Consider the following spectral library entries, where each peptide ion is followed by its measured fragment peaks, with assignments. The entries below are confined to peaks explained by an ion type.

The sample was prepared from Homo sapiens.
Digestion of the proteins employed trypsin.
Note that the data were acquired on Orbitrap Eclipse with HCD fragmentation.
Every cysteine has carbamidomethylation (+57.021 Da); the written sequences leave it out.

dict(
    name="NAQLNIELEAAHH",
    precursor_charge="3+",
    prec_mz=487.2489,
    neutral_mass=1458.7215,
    m_z=np.array([102.0553,110.0714,156.0771,158.0926,186.0875,200.1387,214.1542,215.1400,225.1230,228.1353,242.1503,243.1354,273.6240,275.1262,293.1367,314.1471,339.1682,356.1938,364.1752,409.1844,427.2372,435.2122,524.2501,541.2748,546.2441,564.2554,629.3184,654.3564,677.3388,788.3617,806.3812,919.4758,1033.5066]),
    RelativeIntensity=np.array([151,384,449,476,331,217,161,202,185,361,238,252,152,428,224,470,226,176,203,255,121,723,238,330,292,815,215,245,1000,194,692,214,226]),
    assignment=["imm E","imm H","y1","a2","b2","internal-LN-CO","internal-QL-CO","internal-IE-CO","internal-IE-H2O","internal-LN","internal-QL","internal-IE","y5-H2O++","y2-H2O","y2","b3","y6++","internal-QLN","y3","internal-EAAH","b4","y4","b5-NH3","b5","y5-H2O","y5","y11-NH3++","b6","y6","y7-H2O","y7","y8","y9"]
)
Posterior probability: 99%